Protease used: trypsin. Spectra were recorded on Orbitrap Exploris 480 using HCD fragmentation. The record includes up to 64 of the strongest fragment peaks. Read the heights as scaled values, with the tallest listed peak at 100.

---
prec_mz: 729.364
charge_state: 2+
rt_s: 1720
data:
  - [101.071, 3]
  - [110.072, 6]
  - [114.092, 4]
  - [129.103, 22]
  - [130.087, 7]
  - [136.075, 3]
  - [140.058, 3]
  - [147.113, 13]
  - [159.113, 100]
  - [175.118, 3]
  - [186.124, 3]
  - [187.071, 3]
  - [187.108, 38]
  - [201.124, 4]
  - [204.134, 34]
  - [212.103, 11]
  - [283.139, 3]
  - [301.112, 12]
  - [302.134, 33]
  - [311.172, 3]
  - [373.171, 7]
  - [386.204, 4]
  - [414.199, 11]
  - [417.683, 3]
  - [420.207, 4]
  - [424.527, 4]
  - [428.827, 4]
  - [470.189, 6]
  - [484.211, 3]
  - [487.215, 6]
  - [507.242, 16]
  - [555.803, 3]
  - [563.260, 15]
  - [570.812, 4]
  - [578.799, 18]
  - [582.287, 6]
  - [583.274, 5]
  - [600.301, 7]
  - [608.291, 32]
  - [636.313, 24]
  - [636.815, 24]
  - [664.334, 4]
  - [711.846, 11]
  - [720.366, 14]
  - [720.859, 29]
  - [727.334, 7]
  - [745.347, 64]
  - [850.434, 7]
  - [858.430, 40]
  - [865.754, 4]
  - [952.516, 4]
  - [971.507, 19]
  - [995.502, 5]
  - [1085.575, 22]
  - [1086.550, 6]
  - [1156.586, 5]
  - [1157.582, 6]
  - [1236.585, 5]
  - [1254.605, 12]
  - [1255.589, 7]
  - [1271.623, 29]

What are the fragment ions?
y1 at 147.113, y2 at 204.134, y4 at 420.207, y5 at 507.242, y6 at 608.291, y7 at 745.347, y8 at 858.430, y9 at 971.507, y11 at 1156.586, y11^2 at 578.799, y12 at 1271.623, y12^2 at 636.313, b2 at 187.108, b3 at 302.134, b4 at 373.171, b5 at 487.215, b6 at 600.301, b8 at 850.434, b12 at 1254.605, y1-18 at 129.103, y1-17 at 130.087, y2-18 at 186.124, y7-18 at 727.334, b5-17 at 470.189, b6-18 at 582.287, b6-17 at 583.274, b12-18 at 1236.585, a2 at 159.113, p-18^2 at 720.366, p-17^2 at 720.859, int(DA) at 187.071, int(DAN) at 301.112, int(DANL) at 414.199, Imm-H at 110.072, y12^2 iso1 at 636.815, y11 iso1 at 1157.582

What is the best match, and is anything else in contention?
SVDANLLHTSSEGK (99%)